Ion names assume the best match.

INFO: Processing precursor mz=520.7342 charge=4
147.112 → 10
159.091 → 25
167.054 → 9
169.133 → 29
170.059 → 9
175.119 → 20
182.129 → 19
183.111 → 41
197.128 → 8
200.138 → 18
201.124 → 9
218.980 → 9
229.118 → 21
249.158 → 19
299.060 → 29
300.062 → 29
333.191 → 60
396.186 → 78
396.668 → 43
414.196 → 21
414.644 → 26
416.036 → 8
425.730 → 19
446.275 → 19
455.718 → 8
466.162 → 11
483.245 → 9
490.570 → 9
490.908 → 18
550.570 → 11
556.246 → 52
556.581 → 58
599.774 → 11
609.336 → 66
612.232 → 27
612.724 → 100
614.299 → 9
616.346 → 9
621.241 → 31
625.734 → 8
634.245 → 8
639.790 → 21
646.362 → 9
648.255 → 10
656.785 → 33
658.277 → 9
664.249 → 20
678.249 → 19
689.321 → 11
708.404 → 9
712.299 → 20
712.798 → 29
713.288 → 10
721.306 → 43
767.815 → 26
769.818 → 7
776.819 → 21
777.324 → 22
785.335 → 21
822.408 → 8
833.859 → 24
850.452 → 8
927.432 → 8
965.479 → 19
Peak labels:
- 147.112: y1
- 159.091: immonium W
- 200.138: a2
- 333.191: y2
- 396.186: b4-H2O
- 414.196: b4
- 446.275: y3
- 609.336: y4
- 708.404: y5
- 712.299: y11-H2O++
- 712.798: y11-NH3++
- 721.306: y11++
- 776.819: y12-NH3++
- 777.324: y12-NH3++ isotope
- 785.335: y12++
- 833.859: y13++
Plausible peptides:
* QVADPQESAYNMVYLWK plus a calcium ion in place of two protons (+37.947 Da), site not determined (prob. 0.90)
Neutral mass: 2078.908 Da

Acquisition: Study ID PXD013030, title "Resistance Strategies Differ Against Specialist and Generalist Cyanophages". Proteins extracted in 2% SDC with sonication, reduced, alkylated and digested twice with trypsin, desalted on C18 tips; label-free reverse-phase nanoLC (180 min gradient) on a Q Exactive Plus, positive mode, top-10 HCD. Experimental condition: organism: Synechococcus; treatment: cyanophage infection. Proteolysis: trypsin. These are HCD spectra.